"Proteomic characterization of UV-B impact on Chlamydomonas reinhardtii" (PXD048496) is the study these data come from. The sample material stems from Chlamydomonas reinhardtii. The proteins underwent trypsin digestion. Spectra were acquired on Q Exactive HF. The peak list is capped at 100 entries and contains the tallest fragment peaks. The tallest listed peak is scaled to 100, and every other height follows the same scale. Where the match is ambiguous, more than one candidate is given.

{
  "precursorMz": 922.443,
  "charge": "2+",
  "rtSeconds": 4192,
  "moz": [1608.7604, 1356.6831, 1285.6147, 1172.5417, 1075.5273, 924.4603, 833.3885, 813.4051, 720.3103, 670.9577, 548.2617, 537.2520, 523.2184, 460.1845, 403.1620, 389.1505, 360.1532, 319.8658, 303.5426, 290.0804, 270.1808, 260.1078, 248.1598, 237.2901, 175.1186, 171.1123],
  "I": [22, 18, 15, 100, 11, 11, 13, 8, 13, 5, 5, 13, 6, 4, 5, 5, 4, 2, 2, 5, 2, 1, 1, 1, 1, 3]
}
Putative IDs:
#1 VAVC(+57.02)ELPFDYISSDTK	high, 90%
Modified residues: carbamidomethylation on C4; Elemental formula: C82H126N18O28S; Intensity explained: 62%; Bond coverage: 7 of 15; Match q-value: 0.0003; Source protein: glutathione-disulfide reductase (CHLRE_09g396252v5, A0A2K3DEK4); Residues: 71-86; Taxon: Chlamydomonas reinhardtii; Order taken from the database: V1-A2, C4-E5, P7-D9, Y10-I11, S12-D14, T15-K16
What each peak is:
171.11 → b(2)
248.16 → y(2)
260.11 → internal VC(+57.02)
270.18 → b(3)
290.08 → internal C(+57.02)E
360.15 → internal PFD
389.15 → internal VC(+57.02)E
403.16 → internal C(+57.02)EL
460.18 → internal AVC(+57.02)E
523.22 → internal PFDY
537.25 → y(5)
813.41 → y(7)
1172.54 → y(10)
1285.61 → y(11)